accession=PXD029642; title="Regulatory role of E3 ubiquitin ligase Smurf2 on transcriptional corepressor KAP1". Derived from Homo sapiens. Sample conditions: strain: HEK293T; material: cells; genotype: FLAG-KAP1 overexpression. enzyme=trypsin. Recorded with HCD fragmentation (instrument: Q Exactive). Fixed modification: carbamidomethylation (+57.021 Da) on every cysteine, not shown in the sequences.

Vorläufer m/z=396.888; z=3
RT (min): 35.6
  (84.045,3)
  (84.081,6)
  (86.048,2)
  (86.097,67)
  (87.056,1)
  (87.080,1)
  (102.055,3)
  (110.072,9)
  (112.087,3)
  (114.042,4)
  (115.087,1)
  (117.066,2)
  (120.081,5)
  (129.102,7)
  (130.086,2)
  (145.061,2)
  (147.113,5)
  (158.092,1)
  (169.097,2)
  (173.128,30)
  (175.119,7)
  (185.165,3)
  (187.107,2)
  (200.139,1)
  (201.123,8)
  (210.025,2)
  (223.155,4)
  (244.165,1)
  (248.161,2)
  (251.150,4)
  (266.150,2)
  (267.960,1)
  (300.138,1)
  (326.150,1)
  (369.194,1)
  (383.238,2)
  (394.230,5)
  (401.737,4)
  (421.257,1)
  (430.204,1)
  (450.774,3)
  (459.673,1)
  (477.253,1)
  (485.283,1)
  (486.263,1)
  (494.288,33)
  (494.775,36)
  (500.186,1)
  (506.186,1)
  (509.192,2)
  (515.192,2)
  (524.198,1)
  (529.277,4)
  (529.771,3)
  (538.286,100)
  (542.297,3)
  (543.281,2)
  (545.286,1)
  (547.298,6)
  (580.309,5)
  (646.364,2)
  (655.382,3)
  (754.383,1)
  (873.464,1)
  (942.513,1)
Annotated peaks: 84.05 (E-H2O immonium), 86.10 (L/I immonium), 102.06 (E immonium), 112.09 (R-NH3 immonium), 117.07 (internal-SG-CO), 120.08 (F immonium), 145.06 (internal-SG), 158.09 (y1-NH3), 173.13 (a2), 175.12 (y1), 201.12 (b2), 401.74 (y6++), 430.20 (internal-SGER), 529.28 (y9-H2O++), 529.77 (y9-NH3++), 538.29 (y9++), 547.30 (y4), 646.36 (y5)
Top hit: ISGERVPQFR (confidence 0.99)
Modifications: none
Chemical formula: C52H85N17O15
Explained intensity: 59%
Bonds covered: 6 of 9
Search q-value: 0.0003
Measured neutral mass: 1187.642 Da